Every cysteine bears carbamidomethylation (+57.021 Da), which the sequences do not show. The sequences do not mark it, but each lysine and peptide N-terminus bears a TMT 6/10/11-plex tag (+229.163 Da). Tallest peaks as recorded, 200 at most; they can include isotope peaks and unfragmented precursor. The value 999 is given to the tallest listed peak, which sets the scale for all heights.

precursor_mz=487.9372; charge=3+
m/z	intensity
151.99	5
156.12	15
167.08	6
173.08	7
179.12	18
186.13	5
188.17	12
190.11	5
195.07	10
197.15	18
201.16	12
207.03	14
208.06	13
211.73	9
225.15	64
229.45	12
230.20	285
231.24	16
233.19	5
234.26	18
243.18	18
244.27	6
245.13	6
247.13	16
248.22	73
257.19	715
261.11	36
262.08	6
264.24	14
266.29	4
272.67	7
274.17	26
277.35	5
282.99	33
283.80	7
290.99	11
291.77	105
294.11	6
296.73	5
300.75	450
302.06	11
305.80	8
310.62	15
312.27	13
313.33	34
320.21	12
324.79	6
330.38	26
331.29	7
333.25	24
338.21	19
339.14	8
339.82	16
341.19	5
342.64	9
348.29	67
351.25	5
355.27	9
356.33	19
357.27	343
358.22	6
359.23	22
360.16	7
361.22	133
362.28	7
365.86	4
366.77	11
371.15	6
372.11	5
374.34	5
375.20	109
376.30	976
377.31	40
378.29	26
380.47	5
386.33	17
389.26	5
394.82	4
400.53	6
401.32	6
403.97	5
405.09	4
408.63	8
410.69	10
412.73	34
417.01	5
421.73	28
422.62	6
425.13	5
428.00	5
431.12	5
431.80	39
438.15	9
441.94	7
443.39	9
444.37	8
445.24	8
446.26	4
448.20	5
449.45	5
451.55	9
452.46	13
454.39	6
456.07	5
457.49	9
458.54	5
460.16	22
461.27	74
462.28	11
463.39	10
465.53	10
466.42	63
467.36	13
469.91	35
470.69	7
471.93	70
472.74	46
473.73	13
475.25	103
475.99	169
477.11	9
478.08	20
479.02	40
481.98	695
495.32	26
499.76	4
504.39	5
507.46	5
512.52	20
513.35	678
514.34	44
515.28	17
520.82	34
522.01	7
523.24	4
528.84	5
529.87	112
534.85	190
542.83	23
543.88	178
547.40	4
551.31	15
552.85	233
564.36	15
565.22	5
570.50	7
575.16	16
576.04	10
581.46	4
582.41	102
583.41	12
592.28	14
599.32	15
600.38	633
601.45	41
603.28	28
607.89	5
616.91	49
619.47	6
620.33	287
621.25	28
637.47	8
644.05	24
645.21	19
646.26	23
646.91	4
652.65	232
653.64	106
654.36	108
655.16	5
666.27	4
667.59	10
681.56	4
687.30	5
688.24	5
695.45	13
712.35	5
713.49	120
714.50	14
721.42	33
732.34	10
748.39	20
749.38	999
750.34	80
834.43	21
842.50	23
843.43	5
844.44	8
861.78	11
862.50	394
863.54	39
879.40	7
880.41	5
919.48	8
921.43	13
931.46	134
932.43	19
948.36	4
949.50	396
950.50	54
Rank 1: MQMELSHK
Chance of being right: 99%
Close rivals: none close
Modifications: only the fixed ones | Formula: C57[13C]8H110N14[15N]2O17S2 | Intensity explained: 71% | Bond coverage: 6 of 7 | Protein's organism: Homo sapiens | Neutral mass: 1460.790 Da
Labelled peaks: 749.38 [b4]; 376.30 [y1]; 257.19 [y2^2+]; 481.98 [p-18^3+]; 513.35 [y2]; 600.38 [y3]; 300.75 [y3^2+]; 949.50 [b6]; 862.50 [b5]; 357.27 [y4^2+]; 620.33 [b3]; 534.85 [b7-18^2+]; 543.88 [b7^2+]; 931.46 [b6-18]; 361.22 [b1]; 713.49 [y4]; 375.20 [b4^2+]; 475.25 [b6^2+]; 582.41 [y3-18]; 750.34 [b4 isotope]; 461.27 [a2]; 950.50 [b6 isotope]; 514.34 [y2 isotope]; 601.45 [y3 isotope]; 377.31 [y1 isotope]; 431.80 [b5^2+]; 863.54 [b5 isotope]; 603.28 [b3-17]; 621.25 [b3 isotope]; 421.73 [y5^2+]; 495.32 [y2-18]; 333.25 [a1]; 842.50 [y5]; 359.23 [y1-17]; 932.43 [b6-18 isotope]; 714.50 [y4 isotope]; 583.41 [y3-18 isotope]; 362.28 [b1 isotope]; 360.16 [y1-17 isotope]; 843.43 [y5 isotope]

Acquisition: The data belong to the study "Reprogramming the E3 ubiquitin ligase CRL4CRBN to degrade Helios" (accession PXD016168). This one is from Homo sapiens. Sample details: run type: fraction series; strain: Jurkat; material: cells; health: T-cell acute lymphoblastic leukemia cell line; time: 4 hours; tmt channels: vehicle (DMSO) x3, ALV1 1 µM, ALV2 1 µM; fraction: 7. Proteolysis: trypsin. Spectra from Orbitrap Fusion Lumos, fragmentation method CID. The fragment scans are low resolution (about ±0.5 m/z).